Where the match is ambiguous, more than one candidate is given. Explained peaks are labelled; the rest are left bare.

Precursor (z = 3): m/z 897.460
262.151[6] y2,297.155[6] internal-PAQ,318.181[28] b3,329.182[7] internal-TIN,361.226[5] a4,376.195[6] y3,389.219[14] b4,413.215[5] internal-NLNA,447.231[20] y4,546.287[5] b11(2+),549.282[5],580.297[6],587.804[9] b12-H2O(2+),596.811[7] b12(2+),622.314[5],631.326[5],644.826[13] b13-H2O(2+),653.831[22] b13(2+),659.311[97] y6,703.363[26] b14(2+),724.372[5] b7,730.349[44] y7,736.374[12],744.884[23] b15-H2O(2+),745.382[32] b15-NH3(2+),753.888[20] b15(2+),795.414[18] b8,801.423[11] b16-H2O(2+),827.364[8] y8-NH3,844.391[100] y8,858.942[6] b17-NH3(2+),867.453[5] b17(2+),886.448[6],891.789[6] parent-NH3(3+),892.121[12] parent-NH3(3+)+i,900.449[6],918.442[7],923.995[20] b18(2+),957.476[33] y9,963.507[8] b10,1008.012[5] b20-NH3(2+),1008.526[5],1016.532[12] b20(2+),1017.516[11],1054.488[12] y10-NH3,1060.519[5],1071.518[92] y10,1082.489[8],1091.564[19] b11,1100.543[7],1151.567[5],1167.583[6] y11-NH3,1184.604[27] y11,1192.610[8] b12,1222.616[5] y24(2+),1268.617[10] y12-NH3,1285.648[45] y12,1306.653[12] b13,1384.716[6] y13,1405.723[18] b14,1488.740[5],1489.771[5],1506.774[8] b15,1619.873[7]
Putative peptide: FVAAPTHAPAQTNVTINLNAPDANSR
Probability correct: 99%
PTMs: none
Elemental formula: C116H184N36O38
Calculated monoisotopic mass: 2689.3572 Da
Explained intensity: 89%
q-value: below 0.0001
Protein match: Lipoprotein (MXAN_5228, Q1D1U3)
Protein positions: 151-176
Organism: Myxococcus xanthus
Order not fixed by the main ion series: F1-V2, P5-H7, P9-A10, P21-D22, S25-R26

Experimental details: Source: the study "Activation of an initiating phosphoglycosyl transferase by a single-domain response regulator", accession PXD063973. Material from Myxococcus xanthus DK 1622 was analysed. Conditions of this sample: strain: DK1622 background; material: cells. Proteins were cut into peptides with trypsin. For these measurements the instrument was Orbitrap Exploris 480 and fragmentation was done by HCD.